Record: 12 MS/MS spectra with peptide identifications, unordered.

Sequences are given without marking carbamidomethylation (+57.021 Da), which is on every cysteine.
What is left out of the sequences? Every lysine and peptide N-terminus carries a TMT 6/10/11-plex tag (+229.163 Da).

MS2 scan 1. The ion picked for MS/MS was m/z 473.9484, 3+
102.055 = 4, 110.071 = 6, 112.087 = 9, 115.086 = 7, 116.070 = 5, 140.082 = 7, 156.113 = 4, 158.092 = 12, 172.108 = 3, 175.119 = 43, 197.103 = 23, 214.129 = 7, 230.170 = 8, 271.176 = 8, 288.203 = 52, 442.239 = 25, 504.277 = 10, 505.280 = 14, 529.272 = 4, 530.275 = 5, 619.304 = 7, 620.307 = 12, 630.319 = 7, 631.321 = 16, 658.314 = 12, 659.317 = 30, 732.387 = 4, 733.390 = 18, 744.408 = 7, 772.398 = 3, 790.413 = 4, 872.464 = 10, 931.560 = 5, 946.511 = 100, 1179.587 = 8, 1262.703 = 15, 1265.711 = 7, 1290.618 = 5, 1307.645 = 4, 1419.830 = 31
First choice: QKSELNSR
Posterior probability: 90%
PTMs: only the fixed ones
Error: -1.0 ppm
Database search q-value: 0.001
Protein's organism: Homo sapiens
Precursor neutral mass: 1418.823 Da
Identified fragments: 175.119 (y1); 931.560 (b4); 158.092 (y1-NH3); 1419.830 (precursor); 102.055 (imm E); 112.087 (imm R-NH3); 230.170 (whole tag)

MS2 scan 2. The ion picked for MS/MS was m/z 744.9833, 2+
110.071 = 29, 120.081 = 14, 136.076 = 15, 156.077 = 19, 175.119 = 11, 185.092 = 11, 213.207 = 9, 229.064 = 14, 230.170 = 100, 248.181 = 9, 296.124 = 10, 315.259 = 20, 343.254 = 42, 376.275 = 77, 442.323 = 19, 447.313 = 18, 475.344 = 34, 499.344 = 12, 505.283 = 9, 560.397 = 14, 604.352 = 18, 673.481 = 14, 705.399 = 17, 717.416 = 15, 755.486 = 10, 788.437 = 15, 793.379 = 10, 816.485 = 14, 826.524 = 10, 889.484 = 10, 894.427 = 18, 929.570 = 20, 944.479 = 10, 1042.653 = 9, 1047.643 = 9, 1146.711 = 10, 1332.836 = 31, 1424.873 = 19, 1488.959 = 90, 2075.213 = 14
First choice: LVGMSVLLAK
Posterior probability: 99%
PTMs: only the fixed ones
Error: +0.4 ppm
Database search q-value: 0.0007
Protein's organism: Homo sapiens
Precursor neutral mass: 1487.952 Da
Identified fragments: 376.275 (y1); 447.313 (y2); 560.397 (y3); 673.481 (y4); 1047.643 (y8); 1146.711 (y9); 343.254 (b1); 442.323 (b2); 499.344 (b3); 717.416 (b5); 816.485 (b6); 929.570 (b7); 1042.653 (b8); 315.259 (a1); 1488.959 (precursor); 230.170 (whole tag)

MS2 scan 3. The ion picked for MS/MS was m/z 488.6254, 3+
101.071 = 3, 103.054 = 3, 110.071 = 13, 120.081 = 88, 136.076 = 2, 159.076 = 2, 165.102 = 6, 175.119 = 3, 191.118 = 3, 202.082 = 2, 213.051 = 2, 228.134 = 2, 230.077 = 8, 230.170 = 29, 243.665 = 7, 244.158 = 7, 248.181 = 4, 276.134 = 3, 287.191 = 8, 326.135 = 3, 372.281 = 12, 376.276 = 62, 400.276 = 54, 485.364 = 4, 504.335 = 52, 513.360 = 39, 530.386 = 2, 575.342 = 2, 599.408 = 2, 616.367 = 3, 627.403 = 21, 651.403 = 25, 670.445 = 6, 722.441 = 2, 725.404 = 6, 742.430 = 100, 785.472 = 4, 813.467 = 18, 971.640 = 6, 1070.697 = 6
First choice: GLLNDAFQK
Posterior probability: 99%
PTMs: only the fixed ones
Error: -0.4 ppm
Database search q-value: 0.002
Protein's organism: Homo sapiens
Precursor neutral mass: 1462.854 Da
Identified fragments: 376.276 (y1); 504.335 (y2); 651.403 (y3); 722.441 (y4); 287.191 (b1); 400.276 (b2); 513.360 (b3); 627.403 (b4); 742.430 (b5); 813.467 (b6); 244.158 (y2-NH3^2); 725.404 (b5-NH3); 372.281 (a2); 485.364 (a3); 599.408 (a4); 785.472 (a6); 202.082 (int(ND-CO)); 228.134 (int(LN)); 230.077 (int(ND)); 276.134 (int(FQ)); 101.071 (imm Q); 120.081 (imm F); 230.170 (whole tag)

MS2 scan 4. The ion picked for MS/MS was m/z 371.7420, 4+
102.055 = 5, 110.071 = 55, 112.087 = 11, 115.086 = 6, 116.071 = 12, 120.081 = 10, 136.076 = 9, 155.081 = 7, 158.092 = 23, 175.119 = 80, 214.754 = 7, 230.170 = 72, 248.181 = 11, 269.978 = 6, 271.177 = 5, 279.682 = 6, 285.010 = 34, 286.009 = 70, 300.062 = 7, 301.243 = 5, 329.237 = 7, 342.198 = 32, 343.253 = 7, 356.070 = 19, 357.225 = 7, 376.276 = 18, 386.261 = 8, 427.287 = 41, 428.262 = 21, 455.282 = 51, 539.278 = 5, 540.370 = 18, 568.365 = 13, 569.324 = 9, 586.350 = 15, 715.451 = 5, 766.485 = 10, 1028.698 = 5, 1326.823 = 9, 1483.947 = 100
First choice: RAEIKPGVR
Posterior probability: 90%
PTMs: only the fixed ones
Error: -0.8 ppm
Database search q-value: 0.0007
Protein's organism: Homo sapiens
Precursor neutral mass: 1482.939 Da
Identified fragments: 175.119 (y1); 428.262 (y4); 586.350 (b3); 158.092 (y1-NH3); 569.324 (b3-NH3); 568.365 (b6-H2O^2); 1483.947 (precursor); 102.055 (imm E); 112.087 (imm R-NH3); 230.170 (whole tag)

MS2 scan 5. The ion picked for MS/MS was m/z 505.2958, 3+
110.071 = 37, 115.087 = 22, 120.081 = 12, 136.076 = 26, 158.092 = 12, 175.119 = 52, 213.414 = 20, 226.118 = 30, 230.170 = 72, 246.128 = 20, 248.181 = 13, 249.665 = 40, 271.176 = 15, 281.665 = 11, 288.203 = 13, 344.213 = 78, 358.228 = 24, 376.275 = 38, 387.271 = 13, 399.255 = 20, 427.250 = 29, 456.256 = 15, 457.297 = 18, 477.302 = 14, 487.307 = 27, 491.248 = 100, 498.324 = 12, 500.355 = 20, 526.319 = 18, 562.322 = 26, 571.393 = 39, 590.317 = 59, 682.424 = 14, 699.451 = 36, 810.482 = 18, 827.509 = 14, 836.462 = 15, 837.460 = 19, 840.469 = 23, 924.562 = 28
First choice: NM(+15.99)VPQQALVIR
Posterior probability: 99%
PTMs: oxidation on M2
Error: +0.4 ppm
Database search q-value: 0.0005
Precursor neutral mass: 1512.866 Da
Identified fragments: 175.119 (y1); 288.203 (y2); 387.271 (y3); 500.355 (y4); 571.393 (y5); 699.451 (y6); 827.509 (y7); 924.562 (y8); 344.213 (b1); 491.248 (b2); 590.317 (b3); 158.092 (y1-NH3); 271.176 (y2-NH3); 682.424 (y6-NH3); 810.482 (y7-NH3); 427.250 (b2-CH4SO); 526.319 (b3-CH4SO); 562.322 (a3); 226.118 (int(PQ)); 230.170 (whole tag)

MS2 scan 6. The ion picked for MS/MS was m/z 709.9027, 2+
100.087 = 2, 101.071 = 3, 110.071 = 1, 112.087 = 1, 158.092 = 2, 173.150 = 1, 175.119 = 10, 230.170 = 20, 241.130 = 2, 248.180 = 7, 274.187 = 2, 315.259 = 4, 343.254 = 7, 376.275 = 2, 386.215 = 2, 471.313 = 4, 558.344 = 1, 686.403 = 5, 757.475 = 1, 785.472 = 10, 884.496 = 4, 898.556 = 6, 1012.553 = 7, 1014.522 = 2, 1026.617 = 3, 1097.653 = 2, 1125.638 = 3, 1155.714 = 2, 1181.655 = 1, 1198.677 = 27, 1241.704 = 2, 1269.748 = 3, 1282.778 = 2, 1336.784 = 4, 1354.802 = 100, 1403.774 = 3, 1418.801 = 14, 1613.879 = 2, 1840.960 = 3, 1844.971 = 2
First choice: LQSQVLQAM(+15.99)R
Posterior probability: 99%
PTMs: oxidation on M9
Error: -0.4 ppm
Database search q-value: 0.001
Protein's organism: Homo sapiens
Precursor neutral mass: 1417.791 Da
Identified fragments: 175.119 (y1); 343.254 (b1); 471.313 (b2); 558.344 (b3); 686.403 (b4); 785.472 (b5); 898.556 (b6); 1026.617 (b7); 1097.653 (b8); 158.092 (y1-NH3); 884.496 (y8-CH4SO); 1012.553 (y9-CH4SO); 315.259 (a1); 757.475 (a5); 1418.801 (precursor); 101.071 (imm Q); 112.087 (imm R-NH3); 230.170 (whole tag)

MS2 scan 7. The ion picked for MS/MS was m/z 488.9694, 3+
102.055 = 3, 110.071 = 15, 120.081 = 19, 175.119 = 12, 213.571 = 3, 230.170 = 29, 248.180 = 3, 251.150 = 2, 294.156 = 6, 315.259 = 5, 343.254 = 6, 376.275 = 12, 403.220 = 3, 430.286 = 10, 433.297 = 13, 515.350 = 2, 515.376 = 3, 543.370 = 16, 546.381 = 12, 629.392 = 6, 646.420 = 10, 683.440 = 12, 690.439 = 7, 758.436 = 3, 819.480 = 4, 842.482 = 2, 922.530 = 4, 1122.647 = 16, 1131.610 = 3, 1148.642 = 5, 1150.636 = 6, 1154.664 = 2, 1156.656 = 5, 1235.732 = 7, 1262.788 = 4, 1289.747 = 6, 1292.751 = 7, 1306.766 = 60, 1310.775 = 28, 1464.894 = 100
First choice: ISLFENKR
Posterior probability: 99%
PTMs: only the fixed ones
Error: -0.2 ppm
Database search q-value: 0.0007
Protein's organism: Homo sapiens
Precursor neutral mass: 1463.886 Da
Identified fragments: 175.119 (y1); 646.420 (y3); 922.530 (y5); 1122.647 (y7); 343.254 (b1); 430.286 (b2); 543.370 (b3); 690.439 (b4); 819.480 (b5); 515.350 (y2-NH3); 629.392 (y3-NH3); 758.436 (y4-NH3); 315.259 (a1); 515.376 (a3); 1464.894 (precursor); 102.055 (imm E); 120.081 (imm F); 230.170 (whole tag)

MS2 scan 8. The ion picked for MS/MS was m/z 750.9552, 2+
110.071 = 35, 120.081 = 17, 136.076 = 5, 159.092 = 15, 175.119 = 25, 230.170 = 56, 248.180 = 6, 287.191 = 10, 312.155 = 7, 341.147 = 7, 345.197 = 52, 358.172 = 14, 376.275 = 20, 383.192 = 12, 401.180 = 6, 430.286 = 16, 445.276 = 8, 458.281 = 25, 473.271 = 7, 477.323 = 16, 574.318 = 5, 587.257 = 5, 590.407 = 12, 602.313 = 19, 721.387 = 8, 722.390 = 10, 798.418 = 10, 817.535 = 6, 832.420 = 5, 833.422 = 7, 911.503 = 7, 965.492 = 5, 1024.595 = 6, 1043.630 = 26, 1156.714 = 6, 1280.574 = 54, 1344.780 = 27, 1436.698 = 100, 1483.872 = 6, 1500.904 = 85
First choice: DLPENLLTK
Posterior probability: 99%
PTMs: only the fixed ones
Error: -0.4 ppm
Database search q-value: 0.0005
Protein's organism: Homo sapiens
Precursor neutral mass: 1499.896 Da
Identified fragments: 376.275 (y1); 477.323 (y2); 590.407 (y3); 817.535 (y5); 1043.630 (y7); 1156.714 (y8); 345.197 (b1); 458.281 (b2); 798.418 (b5); 911.503 (b6); 1024.595 (b7); 430.286 (a2); 1500.904 (precursor); 341.147 (int(PEN)); 230.170 (whole tag)

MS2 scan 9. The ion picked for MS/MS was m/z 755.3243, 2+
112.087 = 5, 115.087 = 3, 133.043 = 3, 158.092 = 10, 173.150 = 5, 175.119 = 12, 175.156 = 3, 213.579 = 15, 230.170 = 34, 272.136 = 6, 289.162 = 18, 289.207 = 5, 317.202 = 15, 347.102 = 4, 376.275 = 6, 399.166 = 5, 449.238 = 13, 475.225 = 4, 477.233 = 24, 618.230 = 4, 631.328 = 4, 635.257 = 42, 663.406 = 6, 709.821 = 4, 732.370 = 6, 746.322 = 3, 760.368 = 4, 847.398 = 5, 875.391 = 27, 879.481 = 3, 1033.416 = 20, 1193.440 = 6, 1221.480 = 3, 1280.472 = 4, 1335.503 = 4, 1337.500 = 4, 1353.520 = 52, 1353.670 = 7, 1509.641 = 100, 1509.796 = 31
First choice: SCPWDCGEGGR
Posterior probability: 99%
PTMs: only the fixed ones
Error: +0.1 ppm
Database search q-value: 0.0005
Protein's organism: Homo sapiens
Precursor neutral mass: 1508.634 Da
Identified fragments: 175.119 (y1); 289.162 (y3); 475.225 (y5); 635.257 (y6); 1033.416 (y9); 1193.440 (y10); 317.202 (b1); 477.233 (b2); 760.368 (b4); 875.391 (b5); 1221.480 (b8); 158.092 (y1-NH3); 272.136 (y3-NH3); 618.230 (y6-NH3); 289.207 (a1); 449.238 (a2); 732.370 (a4); 847.398 (a5); 746.322 (precursor-H2O^2); 1509.641 (precursor); 347.102 (int(CGE)); 399.166 (int(PWD)); 112.087 (imm R-NH3); 133.043 (imm C(cam)); 230.170 (whole tag)

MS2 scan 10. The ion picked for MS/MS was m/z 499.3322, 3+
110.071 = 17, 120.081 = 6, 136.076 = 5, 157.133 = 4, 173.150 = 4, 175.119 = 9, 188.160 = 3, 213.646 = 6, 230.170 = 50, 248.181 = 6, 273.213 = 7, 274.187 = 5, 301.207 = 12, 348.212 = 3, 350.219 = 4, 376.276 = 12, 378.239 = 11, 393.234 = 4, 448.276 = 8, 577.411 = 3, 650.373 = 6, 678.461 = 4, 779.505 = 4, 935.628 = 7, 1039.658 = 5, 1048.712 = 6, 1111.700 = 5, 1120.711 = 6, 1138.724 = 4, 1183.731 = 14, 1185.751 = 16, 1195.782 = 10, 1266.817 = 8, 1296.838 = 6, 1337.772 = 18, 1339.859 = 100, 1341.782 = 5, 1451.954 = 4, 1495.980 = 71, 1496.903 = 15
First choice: AFLTTKK
Posterior probability: 90%
PTMs: only the fixed ones
Error: +0.4 ppm
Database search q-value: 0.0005
Protein's organism: Homo sapiens
Precursor neutral mass: 1494.975 Da
Identified fragments: 376.276 (y1); 935.628 (y4); 1048.712 (y5); 1195.782 (y6); 301.207 (b1); 448.276 (b2); 1120.711 (b6); 273.213 (a1); 1495.980 (precursor); 120.081 (imm F); 230.170 (whole tag)

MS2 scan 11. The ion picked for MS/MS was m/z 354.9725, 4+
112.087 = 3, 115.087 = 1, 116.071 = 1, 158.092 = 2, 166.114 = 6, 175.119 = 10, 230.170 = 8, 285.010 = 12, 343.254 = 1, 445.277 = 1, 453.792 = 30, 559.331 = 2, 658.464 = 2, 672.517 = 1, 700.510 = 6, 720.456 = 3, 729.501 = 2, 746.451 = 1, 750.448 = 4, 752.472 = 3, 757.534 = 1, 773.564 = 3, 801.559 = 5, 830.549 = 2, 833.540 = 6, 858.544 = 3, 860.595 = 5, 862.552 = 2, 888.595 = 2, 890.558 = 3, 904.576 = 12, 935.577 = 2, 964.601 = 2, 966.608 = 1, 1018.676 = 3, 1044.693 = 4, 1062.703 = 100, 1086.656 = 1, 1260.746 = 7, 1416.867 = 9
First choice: KAAELDRR
Posterior probability: 90%
PTMs: only the fixed ones
Error: -0.4 ppm
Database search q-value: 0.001
Protein's organism: Homo sapiens
Precursor neutral mass: 1415.861 Da
Identified fragments: 175.119 (y1); 166.114 (y2^2); 559.331 (y4); 658.464 (b2); 729.501 (b3); 858.544 (b4); 1086.656 (b6); 158.092 (y1-NH3); 830.549 (a4); 1416.867 (precursor); 112.087 (imm R-NH3); 230.170 (whole tag)

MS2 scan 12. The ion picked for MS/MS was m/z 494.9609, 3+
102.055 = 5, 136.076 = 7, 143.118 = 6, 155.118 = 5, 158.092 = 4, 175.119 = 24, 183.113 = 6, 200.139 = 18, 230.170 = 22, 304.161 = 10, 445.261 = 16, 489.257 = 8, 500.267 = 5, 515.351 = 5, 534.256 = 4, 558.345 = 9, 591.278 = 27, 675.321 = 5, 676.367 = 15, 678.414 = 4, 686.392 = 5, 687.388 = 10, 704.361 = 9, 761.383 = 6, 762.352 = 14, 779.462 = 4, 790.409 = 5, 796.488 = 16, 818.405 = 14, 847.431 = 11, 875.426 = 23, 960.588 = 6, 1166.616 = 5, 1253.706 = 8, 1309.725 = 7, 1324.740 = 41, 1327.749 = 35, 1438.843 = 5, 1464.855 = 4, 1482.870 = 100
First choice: SQLETYKR
Posterior probability: 99%
PTMs: only the fixed ones
Error: +0.1 ppm
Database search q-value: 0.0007
Protein's organism: Homo sapiens
Precursor neutral mass: 1481.861 Da
Identified fragments: 175.119 (y1); 796.488 (y4); 445.261 (b2); 558.345 (b3); 687.388 (b4); 158.092 (y1-NH3); 515.351 (y2-NH3); 678.414 (y3-NH3); 779.462 (y4-NH3); 1482.870 (precursor); 102.055 (imm E); 136.076 (imm Y); 230.170 (whole tag)

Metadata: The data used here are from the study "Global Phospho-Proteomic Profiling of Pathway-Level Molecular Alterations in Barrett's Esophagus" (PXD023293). The biological material was derived from Homo sapiens. Protein cleavage by trypsin. For these measurements the instrument was Q Exactive HF-X. The software merged each recognised isotope cluster into one peak at charge 1.